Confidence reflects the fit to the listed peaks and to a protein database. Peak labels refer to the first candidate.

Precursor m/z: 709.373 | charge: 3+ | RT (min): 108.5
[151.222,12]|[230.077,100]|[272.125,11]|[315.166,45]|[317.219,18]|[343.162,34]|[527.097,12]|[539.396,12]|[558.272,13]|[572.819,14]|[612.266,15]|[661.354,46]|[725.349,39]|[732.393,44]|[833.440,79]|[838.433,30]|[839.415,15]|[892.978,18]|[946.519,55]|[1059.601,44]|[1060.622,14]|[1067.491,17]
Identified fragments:
317.22,y3 +GIK
661.35,y7
732.39,y8 +A
833.44,y9 +T
946.52,y10 +L
1059.60,y11 +I
230.08,b3 +DGG
343.16,b4 +I
1067.49,b11
315.17,a4
272.13,internal PSS
612.27,internal PSSPEN
Putative IDs:
* DGGIPSSPENIILTAGASEGIK: 0.90
Theoretical neutral mass: 2125.0903 Da
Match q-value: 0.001
Source protein: alanine transaminase (RvY_07161, A0A1D1V9P3)
Species: Ramazzottius varieornatus
Neutral mass: 2125.097 Da
Order taken from the database: D1-G3, P5-I11, G16-E19, G20-K22

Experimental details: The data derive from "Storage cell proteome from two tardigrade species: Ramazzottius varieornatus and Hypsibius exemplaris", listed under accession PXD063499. The study covers Ramazzottius varieornatus and Hypsibius exemplaris. Experimental condition: material: storage cells; treatment: starved 48 h. Digestion protease: trypsin. MS instrument: Orbitrap Exploris 480 | fragmentation: HCD.